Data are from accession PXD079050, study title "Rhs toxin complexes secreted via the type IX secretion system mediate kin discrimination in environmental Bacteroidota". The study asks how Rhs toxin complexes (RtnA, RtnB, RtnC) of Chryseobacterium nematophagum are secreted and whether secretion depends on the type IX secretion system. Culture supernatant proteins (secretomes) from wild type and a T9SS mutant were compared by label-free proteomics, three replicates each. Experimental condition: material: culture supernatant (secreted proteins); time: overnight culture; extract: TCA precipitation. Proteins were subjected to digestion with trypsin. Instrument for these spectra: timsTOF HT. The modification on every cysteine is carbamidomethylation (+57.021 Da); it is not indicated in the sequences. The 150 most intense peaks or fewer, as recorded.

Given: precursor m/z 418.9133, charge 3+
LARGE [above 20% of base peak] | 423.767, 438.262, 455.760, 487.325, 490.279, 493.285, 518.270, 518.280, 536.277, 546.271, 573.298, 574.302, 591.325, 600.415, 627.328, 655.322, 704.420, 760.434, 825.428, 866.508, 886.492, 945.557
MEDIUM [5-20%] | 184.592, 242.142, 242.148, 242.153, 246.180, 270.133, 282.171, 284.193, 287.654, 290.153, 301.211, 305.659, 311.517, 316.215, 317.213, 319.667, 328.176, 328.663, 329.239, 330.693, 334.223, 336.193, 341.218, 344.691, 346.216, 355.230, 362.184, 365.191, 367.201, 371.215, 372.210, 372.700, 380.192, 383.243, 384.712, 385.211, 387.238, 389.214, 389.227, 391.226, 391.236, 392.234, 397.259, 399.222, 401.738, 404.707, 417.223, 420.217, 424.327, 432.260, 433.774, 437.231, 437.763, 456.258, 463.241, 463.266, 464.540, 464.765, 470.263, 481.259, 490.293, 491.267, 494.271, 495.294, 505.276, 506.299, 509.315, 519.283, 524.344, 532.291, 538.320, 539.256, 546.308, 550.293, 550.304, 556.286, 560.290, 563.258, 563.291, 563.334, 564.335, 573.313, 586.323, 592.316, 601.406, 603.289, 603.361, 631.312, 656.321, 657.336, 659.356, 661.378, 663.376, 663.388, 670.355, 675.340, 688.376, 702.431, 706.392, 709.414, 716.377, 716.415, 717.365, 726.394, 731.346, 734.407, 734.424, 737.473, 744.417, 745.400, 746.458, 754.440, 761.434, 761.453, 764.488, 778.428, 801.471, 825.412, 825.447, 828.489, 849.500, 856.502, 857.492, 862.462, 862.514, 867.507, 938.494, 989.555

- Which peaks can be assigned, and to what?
  242.148 internal-GIA, 246.180 y(2), 317.213 y(3), 341.218 internal-GIAV, 362.184 internal-LEH-H2O, 371.215 b(3)-H2O, 380.192 internal-LEH, 384.712 b(6) 2+, 385.211 b(6) 2+ isotope, 389.227 b(3), 404.707 b(7)-NH3 2+, 487.325 y(5), 490.293 y(9) 2+, 505.276 b(9) 2+, 518.270 b(4), 546.308 b(10)-NH3 2+, 591.325 b(5)-CH4SO, 600.415 y(6), 627.328 a(5), 655.322 b(5), 656.321 b(5) isotope, 737.473 y(7), 761.434 b(7)-CH4SO, 825.428 b(7), 849.500 y(8)-NH3, 866.508 y(8), 867.507 y(8) isotope, 945.557 b(9)-CH4SO

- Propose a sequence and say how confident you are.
  M(+15.99)KLEHIGIAVK
Reliability: high, 99%
Other contenders: nothing close

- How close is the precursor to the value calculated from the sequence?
  The calculated value is m/z 418.9128, and the resulting error is +1.2 ppm.

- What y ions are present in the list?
  y2, y3, y5, y6, y7, y8 and y9.